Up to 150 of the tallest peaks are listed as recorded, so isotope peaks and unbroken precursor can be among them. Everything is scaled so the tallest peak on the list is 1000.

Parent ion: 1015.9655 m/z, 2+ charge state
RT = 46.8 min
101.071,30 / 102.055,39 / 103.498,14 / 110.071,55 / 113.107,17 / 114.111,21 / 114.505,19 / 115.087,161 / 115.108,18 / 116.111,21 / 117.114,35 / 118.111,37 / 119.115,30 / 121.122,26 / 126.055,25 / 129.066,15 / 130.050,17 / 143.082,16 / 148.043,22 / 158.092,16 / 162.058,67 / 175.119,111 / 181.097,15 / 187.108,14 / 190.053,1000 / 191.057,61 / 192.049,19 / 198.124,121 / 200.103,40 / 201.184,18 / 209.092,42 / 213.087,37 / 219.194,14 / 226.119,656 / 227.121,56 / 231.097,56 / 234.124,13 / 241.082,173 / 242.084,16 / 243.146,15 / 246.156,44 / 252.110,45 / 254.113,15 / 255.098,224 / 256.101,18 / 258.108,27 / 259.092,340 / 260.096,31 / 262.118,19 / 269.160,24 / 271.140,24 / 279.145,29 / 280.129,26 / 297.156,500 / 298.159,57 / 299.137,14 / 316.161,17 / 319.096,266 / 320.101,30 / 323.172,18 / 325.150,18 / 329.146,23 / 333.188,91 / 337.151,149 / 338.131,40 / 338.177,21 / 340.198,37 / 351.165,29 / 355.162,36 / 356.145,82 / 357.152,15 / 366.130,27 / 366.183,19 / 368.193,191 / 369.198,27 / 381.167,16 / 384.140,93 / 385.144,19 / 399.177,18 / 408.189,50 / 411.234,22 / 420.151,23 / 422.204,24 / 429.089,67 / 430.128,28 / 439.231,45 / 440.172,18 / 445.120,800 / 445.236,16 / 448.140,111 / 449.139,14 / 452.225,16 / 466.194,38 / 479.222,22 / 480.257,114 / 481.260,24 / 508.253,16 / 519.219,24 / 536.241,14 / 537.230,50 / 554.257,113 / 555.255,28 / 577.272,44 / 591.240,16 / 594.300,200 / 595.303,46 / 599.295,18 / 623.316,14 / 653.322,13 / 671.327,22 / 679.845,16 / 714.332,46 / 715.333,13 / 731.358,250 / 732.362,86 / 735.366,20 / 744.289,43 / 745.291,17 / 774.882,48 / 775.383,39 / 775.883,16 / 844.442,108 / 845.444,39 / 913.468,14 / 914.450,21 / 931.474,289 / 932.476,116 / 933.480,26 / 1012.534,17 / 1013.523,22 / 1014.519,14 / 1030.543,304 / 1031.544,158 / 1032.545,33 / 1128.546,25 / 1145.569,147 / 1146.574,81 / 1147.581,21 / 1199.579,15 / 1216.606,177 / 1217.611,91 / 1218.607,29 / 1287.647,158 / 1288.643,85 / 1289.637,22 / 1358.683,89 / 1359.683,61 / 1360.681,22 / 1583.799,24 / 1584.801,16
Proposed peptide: [Acetyl]-M[Oxidation]EEPQAAADVSLHNFSAR, firm
Elemental formula: C85H131N25O31S | Error: +0.0 ppm | Intensity explained: 82% | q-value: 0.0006 | Order not shown by the fragments: P4-Q5
Peak assignments: immonium Q (101.071) | immonium E (102.055) | immonium H (110.071) | reporter ion (113.107) | reporter ion (114.111) | internal-AA-CO (115.087) | reporter ion (115.108) | reporter ion (116.111) | reporter ion (117.114) | reporter ion (118.111) | reporter ion (119.115) | reporter ion (121.122) | internal-AA (143.082) | y1-NH3+ (158.092) | a1+ (162.058) | y1+ (175.119) | internal-VS (187.108) | b1+ (190.053) | b1+ isotope (191.057) | internal-PQ-CO (198.124) | internal-QA (200.103) | internal-PQ (226.119) | internal-PQ isotope (227.121) | internal-EE-CO (231.097) | internal-NF-CO (234.124) | internal-EE-H2O (241.082) | internal-EE-H2O isotope (242.084) | y2+ (246.156) | internal-HN (252.110) | b2-CH4SO+ (255.098) | b2-CH4SO+ isotope (256.101) | internal-AAD (258.108) | internal-EE (259.092) | internal-EE isotope (260.096) | internal-NF (262.118) | internal-QAA (271.140) | internal-PQA (297.156) | internal-PQA isotope (298.159) | y3-NH3+ (316.161) | b2+ (319.096) | b2+ isotope (320.101) | internal-AAAD (329.146) | y3+ (333.188) | internal-EPQ-H2O (337.151) | internal-EEP-H2O (338.131) | internal-SLH (338.177) | internal-EPQ (355.162) | internal-EEP (356.145) | internal-EEP isotope (357.152) | internal-PQAA (368.193) | internal-PQAA isotope (369.198) | b3-CH4SO+ (384.140) | b3-CH4SO+ isotope (385.144) | internal-HNF (399.177) | b3-H2O+ (430.128) | internal-PQAAA (439.231) | b3+ (448.140) | b3+ isotope (449.139) | internal-SLHN (452.225) | y4+ (480.257) | y4+ isotope (481.260) | internal-PQAAAD (554.257) | internal-PQAAAD isotope (555.255) | y5-NH3+ (577.272) | y5+ (594.300) | y5+ isotope (595.303) | y13-NH3++ (671.327) | y13++ (679.845) | y6-NH3+ (714.332) | y6-NH3+ isotope (715.333) | y6+ (731.358) | y6+ isotope (732.362) | y14-NH3++ (735.366) | b6+ (744.289) | b6+ isotope (745.291) | y7+ (844.442) | y7+ isotope (845.444) | y8-H2O+ (913.468) | y8-NH3+ (914.450) | y8+ (931.474) | y8+ isotope (932.476) | y8+ 2nd isotope (933.480) | y9-H2O+ (1012.534) | y9-NH3+ (1013.523) | y9-NH3+ isotope (1014.519) | y9+ (1030.543) | y9+ isotope (1031.544) | y9+ 2nd isotope (1032.545) | y10-NH3+ (1128.546) | y10+ (1145.569) | y10+ isotope (1146.574) | y10+ 2nd isotope (1147.581) | y11-NH3+ (1199.579) | y11+ (1216.606) | y11+ isotope (1217.611) | y11+ 2nd isotope (1218.607) | y12+ (1287.647) | y12+ isotope (1288.643) | y12+ 2nd isotope (1289.637) | y13+ (1358.683) | y13+ isotope (1359.683) | y13+ 2nd isotope (1360.681) | y15+ (1583.799) | y15+ isotope (1584.801)

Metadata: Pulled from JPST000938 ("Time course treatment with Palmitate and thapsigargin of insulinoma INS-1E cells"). The biological material was derived from Rattus rattus. The proteins underwent trypsin digestion. Instrument = LTQ Orbitrap Velos; fragmentation = HCD.